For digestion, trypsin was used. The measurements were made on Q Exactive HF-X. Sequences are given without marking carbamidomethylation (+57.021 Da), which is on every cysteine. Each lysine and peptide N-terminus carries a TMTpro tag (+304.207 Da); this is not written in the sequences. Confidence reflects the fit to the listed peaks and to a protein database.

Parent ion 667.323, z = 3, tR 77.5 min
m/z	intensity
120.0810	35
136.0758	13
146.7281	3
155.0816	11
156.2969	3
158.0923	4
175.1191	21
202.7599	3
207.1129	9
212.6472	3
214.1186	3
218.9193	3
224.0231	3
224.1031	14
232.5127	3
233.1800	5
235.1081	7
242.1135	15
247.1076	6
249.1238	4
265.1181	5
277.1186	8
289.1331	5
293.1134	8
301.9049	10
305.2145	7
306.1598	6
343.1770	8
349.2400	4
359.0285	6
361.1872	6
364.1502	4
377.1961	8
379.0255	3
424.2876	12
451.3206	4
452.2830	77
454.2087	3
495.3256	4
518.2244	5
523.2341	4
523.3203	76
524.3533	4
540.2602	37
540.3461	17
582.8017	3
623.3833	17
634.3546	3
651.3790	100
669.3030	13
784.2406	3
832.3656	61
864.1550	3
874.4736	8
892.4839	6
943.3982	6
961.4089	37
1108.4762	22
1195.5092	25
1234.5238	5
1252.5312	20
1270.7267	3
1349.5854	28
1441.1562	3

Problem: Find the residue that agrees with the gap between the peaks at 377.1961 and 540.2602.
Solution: Gap 163.0641: tyrosine (Y), residue mass 163.0633.

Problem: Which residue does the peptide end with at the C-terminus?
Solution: It is arginine (R).

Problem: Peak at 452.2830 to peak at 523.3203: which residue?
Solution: A residue mass of 71.0371, that of alanine (A), matches the observed gap of 71.0373.

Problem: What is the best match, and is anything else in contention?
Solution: FAQPGSFEYEYAMR
Confidence: 0.99

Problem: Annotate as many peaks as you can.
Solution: b3 651.3790 | b1 452.2830 | b2 523.3203 | y6 832.3656 | y7 961.4089 | y4 540.2602 | F immonium 120.0810 | y11 1349.5854 | y9 1195.5092 | y8 1108.4762 | y1 175.1191 | y10 1252.5312 | a3 623.3833 | int PGS 242.1135 | int PGS-H2O 224.1031 | Y immonium 136.0758 | y5 669.3030 | a1 424.2876 | int PG 155.0816 | int SF-CO 207.1129 | y3 377.1961 | int EY 293.1134 | b6-H2O 874.4736 | int FE 277.1186 | tag ion 305.2145 | int SF 235.1081 | y2 306.1598 | y7-H2O 943.3982 | b6 892.4839 | y10-H2O 1234.5238 | int EY-CO 265.1181 | int PGSFE 518.2244 | y2-NH3 289.1331 | a2 495.3256 | y1-NH3 158.0923 | int FE-CO 249.1238 | int SFE 364.1502 | y4-NH3 523.2341 | b3-NH3 634.3546

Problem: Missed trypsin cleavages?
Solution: No missed cleavages.

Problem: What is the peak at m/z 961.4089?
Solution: m/z 961.4089 is assigned as y7, that is, the last 7 residues (EYEYAMR), charge 1+.